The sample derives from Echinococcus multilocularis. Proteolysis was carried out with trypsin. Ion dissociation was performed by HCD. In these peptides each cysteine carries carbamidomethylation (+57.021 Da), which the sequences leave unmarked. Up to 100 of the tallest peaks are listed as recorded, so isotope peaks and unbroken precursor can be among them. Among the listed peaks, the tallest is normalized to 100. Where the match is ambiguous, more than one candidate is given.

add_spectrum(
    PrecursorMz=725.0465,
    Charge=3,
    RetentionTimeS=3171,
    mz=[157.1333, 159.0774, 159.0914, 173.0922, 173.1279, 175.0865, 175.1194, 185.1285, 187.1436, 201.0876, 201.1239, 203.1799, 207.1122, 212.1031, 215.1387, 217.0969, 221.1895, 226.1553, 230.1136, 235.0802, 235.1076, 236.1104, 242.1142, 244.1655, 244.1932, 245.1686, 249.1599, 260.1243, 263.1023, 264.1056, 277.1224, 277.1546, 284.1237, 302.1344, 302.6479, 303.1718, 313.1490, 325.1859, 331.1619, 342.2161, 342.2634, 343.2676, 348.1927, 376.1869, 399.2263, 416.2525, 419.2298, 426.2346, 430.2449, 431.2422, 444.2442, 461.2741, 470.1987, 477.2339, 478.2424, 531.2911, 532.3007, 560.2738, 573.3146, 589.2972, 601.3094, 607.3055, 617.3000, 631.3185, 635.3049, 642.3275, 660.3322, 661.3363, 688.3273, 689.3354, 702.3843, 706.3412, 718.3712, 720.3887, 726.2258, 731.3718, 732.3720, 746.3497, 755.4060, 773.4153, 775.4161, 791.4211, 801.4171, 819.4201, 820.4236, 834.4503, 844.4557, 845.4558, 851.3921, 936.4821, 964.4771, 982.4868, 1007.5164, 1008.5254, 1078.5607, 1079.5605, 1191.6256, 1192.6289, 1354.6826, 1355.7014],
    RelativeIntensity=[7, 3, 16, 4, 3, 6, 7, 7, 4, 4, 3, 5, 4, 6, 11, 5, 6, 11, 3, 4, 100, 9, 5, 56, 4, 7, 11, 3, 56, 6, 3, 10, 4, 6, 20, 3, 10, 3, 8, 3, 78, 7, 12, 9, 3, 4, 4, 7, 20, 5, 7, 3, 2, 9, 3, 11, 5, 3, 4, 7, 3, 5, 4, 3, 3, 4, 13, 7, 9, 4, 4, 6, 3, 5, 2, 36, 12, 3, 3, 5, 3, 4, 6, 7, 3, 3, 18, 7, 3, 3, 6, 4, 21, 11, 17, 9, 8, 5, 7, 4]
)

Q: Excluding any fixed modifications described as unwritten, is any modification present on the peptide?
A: No, nothing to report.

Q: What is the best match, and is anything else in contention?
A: DFITGTALYLAYLAETWPK, probability 0.99

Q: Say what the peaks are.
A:
- 235.11: a2
- 244.17: y2
- 263.10: b2
- 731.37: y6
- 1007.52: y8
- 430.24: y3
- 844.46: y7
- 1078.56: y9
- 159.09: immonium W
- 660.33: y5
- 348.19: a3
- 732.37: y6 isotope
- 531.29: y4
- 215.14: int IT
- 226.16: y2-H2O
- 1008.53: y8 isotope
- 249.16: int LY-CO
- 277.15: int LY
- 688.33: b7-H2O
- 1079.56: y9 isotope
- 236.11: a2 isotope
- 376.19: b3
- 477.23: b4
- 1191.63: y10
- 331.16: int TGTA
- 819.42: b8
- 185.13: int AL
- 157.13: int AL-CO
- 661.34: y5 isotope
- 845.46: y7 isotope
- 245.17: y2 isotope
- 264.11: b2 isotope
- 212.10: int GTA-H2O
- 706.34: b7
- 964.48: b9-H2O
- 302.13: int AET
- 801.42: b8-H2O
- 242.11: int TGT-H2O
- 607.31: a6
- 1192.63: y10 isotope
- 207.11: y3-NH3 2+
- 617.30: b6-H2O
- 689.34: b7-H2O isotope
- 173.09: int TA
- 187.14: int IT-CO
- 201.09: int AE
- 642.33: y5-H2O
- 419.23: int FITG
- 982.49: b9
- 284.12: int AET-H2O
- 230.11: int GTA
- 461.27: int ALYL
- 635.30: b6
- 820.42: b8 isotope
- 260.12: int TGT
- 159.08: int TG

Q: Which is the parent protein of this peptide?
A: mannose-1-phosphate guanylyltransferase (EmuJ_001172900, A0A068XTX0), residues 227 to 245.

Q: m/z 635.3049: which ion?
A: Assignment for m/z 635.3049: b6, i.e. the first 6 residues (DFITGT), charge 1+.